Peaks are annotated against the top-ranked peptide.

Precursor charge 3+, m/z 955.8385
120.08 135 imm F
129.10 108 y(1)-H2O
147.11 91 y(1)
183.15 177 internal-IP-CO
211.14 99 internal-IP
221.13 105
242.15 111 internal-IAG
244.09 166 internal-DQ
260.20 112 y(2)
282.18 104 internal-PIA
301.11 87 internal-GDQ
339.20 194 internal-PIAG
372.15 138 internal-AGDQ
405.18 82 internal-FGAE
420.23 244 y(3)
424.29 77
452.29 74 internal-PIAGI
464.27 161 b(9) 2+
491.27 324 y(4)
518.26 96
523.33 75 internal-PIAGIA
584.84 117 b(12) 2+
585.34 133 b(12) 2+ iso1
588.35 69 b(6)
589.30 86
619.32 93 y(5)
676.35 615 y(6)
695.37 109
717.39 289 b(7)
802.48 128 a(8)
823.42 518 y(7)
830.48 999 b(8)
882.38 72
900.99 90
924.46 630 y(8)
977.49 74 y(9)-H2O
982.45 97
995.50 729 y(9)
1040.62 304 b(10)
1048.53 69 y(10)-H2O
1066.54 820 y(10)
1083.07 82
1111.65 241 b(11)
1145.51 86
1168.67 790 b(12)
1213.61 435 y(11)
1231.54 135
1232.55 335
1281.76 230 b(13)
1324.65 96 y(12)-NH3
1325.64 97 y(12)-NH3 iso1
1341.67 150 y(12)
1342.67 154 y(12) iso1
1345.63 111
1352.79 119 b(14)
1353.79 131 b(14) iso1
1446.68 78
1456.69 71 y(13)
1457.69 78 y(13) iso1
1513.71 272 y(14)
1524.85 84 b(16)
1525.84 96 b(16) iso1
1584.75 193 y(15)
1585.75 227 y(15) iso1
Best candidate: KALFGAEIPIAGIAGDQFAATFGQAC[Carbamidomethyl]LK (confidence 0.99)
Modified residues: carbamidomethylation on C26
Molecular formula: C131H205N33O37S
Neutral mass: 2864.494 Da

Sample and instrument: Species sampled: Borreliella burgdorferi. Experimental condition: run type: fraction series; strain: B31-5A4; extract: total proteome, high pH reversed-phase fractionation; fraction: fraction 1.